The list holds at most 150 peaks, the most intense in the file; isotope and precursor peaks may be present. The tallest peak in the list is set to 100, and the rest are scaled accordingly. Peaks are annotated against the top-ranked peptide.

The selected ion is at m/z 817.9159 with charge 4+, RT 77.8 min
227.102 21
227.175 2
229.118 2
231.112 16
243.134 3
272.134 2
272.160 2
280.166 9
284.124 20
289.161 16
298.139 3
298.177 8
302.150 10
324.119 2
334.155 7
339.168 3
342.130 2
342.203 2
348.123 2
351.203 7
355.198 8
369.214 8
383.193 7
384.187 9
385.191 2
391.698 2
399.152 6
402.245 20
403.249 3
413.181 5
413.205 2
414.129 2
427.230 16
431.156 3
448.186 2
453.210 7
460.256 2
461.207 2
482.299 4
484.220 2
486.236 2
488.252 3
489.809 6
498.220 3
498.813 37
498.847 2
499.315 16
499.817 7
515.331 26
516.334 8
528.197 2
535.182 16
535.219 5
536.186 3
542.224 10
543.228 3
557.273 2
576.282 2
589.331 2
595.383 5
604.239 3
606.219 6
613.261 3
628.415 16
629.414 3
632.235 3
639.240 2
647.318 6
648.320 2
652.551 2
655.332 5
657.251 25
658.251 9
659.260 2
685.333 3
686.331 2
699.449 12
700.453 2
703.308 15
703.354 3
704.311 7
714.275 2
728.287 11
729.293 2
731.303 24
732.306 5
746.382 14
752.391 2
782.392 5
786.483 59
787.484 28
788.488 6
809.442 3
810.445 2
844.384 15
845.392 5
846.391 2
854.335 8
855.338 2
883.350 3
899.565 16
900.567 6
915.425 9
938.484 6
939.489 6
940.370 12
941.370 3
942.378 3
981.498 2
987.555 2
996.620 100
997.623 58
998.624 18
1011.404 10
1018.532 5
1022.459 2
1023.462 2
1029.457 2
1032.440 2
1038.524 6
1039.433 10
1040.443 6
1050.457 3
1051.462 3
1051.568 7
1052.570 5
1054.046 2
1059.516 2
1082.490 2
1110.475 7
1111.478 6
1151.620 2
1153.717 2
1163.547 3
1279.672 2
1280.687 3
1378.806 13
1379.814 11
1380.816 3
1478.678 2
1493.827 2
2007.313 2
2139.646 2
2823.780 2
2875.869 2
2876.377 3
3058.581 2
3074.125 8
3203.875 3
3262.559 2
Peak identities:
y_3	289.16
y_4	402.25
y_5	515.33
y_6	628.42
y_7	699.45
y_8	786.48
y_9	899.57
y_10	996.62
y_10^2	498.81
y_14	1378.81
y_15	1493.83
b_5	488.25
b_8	854.34
b_10	1050.46
b_11	1163.55
y_3-NH3	272.13
y_10-H2O^2	489.81
b_2-H2O	231.11
b_3-H2O	302.15
b_6-H2O	557.27
b_7-H2O	685.33
b_10-H2O	1032.44
a_5	460.26
a_10	1022.46
internal-PE	227.10
internal-IL	227.18
internal-ISA	272.16
internal-PIS-H2O	280.17
internal-PEG	284.12
internal-APE	298.14
internal-PIS	298.18
internal-EDP-H2O	324.12
internal-EDP	342.13
internal-C[Trioxidation]PV	348.12
internal-PISA	369.21
internal-PEGV	383.19
internal-PASQ	384.19
internal-DPEG	399.15
internal-PEW	413.18
internal-WED	431.16
internal-C[Trioxidation]PVI	461.21
internal-PISAI	482.30
internal-APEW	484.22
internal-PASQC[Trioxidation]	535.18
internal-PEWE	542.22
internal-PISAIL	595.38
internal-PASQC[Trioxidation]P	632.24
internal-PEWED	657.25
internal-PASQ isotope	385.19
y_4 isotope	403.25
y_10^2 isotope	499.32
y_10^2 2nd isotope	499.82
y_5 isotope	516.33
internal-PASQC[Trioxidation] isotope	536.19
internal-PEWE isotope	543.23
y_6 isotope	629.41
internal-PEWED isotope	658.25
internal-PEWED 2nd isotope	659.26
b_7-H2O isotope	686.33
y_7 isotope	700.45
y_8 isotope	787.48
y_8 2nd isotope	788.49
b_8 isotope	855.34
y_9 isotope	900.57
y_10 isotope	997.62
y_10 2nd isotope	998.62
a_10 isotope	1023.46
b_10 isotope	1051.46
y_14 isotope	1379.81
y_14 2nd isotope	1380.82
Peptide call: FTAPASQC[Trioxidation]PVIAPEWEDPEGVPISAILIGGR
Match confidence: 0.90
Modifications: trioxidation on C8
Calculated monoisotopic mass: 3267.6122 Da
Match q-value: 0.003
Protein match: Phosphoenolpyruvate carboxykinase [GTP] (pckG, A3DJE3)
Order not shown by the fragments: F1-A5, S6-C8, P9-V10, A12-E16, P18-V21, G29-R31

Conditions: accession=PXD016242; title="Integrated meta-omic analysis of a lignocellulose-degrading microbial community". The sample: organism: SEM1b microbial consortium (Ruminiclostridium thermocellum, Coprothermobacter proteolyticus, Methanothermobacter thermautotrophicus and others); material: cells from culture; medium: spruce cellulose medium; time: 23 h. The peptides result from digestion with trypsin. MS/MS on Q Exactive, fragmentation by HCD.